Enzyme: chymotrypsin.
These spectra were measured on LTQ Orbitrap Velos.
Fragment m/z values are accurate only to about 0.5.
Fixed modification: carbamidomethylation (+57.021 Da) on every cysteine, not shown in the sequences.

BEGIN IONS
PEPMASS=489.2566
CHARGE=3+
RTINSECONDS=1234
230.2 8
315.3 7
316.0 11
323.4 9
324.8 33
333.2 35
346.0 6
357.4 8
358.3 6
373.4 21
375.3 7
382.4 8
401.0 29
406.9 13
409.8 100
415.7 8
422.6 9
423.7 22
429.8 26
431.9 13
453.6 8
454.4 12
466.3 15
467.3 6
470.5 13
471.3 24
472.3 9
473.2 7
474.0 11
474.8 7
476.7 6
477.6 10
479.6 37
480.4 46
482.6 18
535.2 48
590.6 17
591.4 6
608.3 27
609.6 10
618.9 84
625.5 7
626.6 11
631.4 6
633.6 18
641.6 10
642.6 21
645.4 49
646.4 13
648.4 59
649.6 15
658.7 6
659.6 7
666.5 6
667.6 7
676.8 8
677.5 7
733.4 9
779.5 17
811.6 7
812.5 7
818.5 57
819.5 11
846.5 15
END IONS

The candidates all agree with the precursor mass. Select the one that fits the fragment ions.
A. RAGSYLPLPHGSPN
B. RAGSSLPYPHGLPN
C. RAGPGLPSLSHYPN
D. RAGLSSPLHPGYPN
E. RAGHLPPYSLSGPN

Chosen: A (RAGSYLPLPHGSPN). b and y ions matched to peaks: 13 for A, 4 for B, 7 for C, 5 for D and 7 for E.

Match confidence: very high, 98%
Assigned peaks:
409.8	y8 2+
618.9	b12 2+
648.4	b6
818.5	y8
535.2	b5
324.8	b6 2+
608.3	y6
429.8	b8 2+
373.4	b7 2+
649.6	b6 13C
466.3	y9 2+
819.5	y8 13C
230.2	y2
667.6	b13 2+
631.4	b6-NH3